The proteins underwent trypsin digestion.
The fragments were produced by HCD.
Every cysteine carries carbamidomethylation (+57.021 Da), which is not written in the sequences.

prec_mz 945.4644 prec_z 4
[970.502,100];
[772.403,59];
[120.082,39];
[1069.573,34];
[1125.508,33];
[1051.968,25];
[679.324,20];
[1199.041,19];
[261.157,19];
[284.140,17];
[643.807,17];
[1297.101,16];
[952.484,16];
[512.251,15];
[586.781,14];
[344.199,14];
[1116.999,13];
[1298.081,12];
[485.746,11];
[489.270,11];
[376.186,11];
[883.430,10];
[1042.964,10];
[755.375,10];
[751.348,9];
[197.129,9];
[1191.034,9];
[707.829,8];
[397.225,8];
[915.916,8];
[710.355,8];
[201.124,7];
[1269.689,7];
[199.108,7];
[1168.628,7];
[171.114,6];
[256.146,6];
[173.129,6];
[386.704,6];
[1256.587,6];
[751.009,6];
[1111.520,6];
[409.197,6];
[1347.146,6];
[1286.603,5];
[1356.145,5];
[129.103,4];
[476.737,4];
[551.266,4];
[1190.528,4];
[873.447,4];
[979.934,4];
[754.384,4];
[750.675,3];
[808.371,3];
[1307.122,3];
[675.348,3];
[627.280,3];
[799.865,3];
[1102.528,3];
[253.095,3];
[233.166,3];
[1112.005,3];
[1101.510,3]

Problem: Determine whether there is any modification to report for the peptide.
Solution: No, none.

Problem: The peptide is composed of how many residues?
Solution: 34 residues.

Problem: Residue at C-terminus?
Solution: Lysine [K].

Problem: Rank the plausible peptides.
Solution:
1. HDRPYTLSMANAGSNTNGSQFFITVVPTPWLDNK (0.99)

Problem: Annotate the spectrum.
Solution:
120.08  Imm-F
129.10  y1-H2O
171.11  internal PT-CO
173.13  internal LS-CO
197.13  internal VP
199.11  internal PT
201.12  internal LS
253.10  b2
256.15  internal PW-CO
261.16  y2
284.14  internal PW
376.19  y3
386.70  y6(2+)
397.23  internal PWL
409.20  b3
476.74  b8-H2O(2+)
485.75  b8(2+)
489.27  y4
512.25  internal PWLD
551.27  b9(2+)
586.78  b10(2+)
643.81  b11(2+)
675.35  y5
679.32  b12(2+)
707.83  b13(2+)
710.36  internal PTPWLD
750.68  b21(3+)
751.01  b21(3+) 13C
751.35  b14(2+)
754.38  y6-H2O
755.38  y6-NH3
772.40  y6
799.87  b15-NH3(2+)
808.37  b15(2+)
873.45  y7
915.92  b17(2+)
952.48  y8-H2O
970.50  y8
1042.96  b20-H2O(2+)
1051.97  b20(2+)
1069.57  y9
1101.51  b9
1117.00  b21-NH3(2+)
1125.51  b21(2+)
1168.63  y10
1190.53  b22-NH3(2+)
1191.03  b22-NH3(2+) 13C
1199.04  b22(2+)
1269.69  y11
1286.60  b11
1297.10  b24-H2O(2+)
1347.15  b25-NH3(2+)

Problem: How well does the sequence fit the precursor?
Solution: Theoretical m/z 945.4625; mass error +2.0 ppm.